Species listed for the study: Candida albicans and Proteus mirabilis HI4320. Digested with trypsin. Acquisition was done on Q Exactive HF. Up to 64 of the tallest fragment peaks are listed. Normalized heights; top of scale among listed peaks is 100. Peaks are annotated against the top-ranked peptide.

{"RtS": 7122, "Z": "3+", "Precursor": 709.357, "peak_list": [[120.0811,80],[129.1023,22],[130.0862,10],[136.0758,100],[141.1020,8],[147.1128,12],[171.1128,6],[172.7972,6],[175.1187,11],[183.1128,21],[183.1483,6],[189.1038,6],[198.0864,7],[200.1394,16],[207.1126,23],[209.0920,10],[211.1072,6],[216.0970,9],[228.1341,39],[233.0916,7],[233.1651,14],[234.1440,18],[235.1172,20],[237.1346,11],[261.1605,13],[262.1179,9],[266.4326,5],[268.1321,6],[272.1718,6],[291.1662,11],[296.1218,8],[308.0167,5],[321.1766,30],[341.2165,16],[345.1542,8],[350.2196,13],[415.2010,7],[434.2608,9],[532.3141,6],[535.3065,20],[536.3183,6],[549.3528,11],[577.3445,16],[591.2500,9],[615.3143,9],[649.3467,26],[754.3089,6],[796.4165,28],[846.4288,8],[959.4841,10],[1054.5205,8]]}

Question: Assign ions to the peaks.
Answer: y1 +K 147.1128, y2 +S 234.1440, y3 +S 321.1766, y4 +L 434.2608, y5 +T 535.3065, y6 +N 649.3467, y7 +F 796.4165, y8 +Y 959.4841, b2 +LN 228.1341, b3 +L 341.2165, b5 +VH 577.3445, y1-H2O 129.1023, y1-NH3 130.0862, b2-NH3 211.1072, a2 200.1394, a5 549.3528, NT-H2O internal 198.0864, NT internal 216.0970, HP internal 235.1172, VH internal 237.1346, FN internal 262.1179, LVH internal 350.2196, F immonium 120.0811, Y immonium 136.0758

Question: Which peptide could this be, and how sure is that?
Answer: LNLVHPTDYNYFNTLSSK, 99%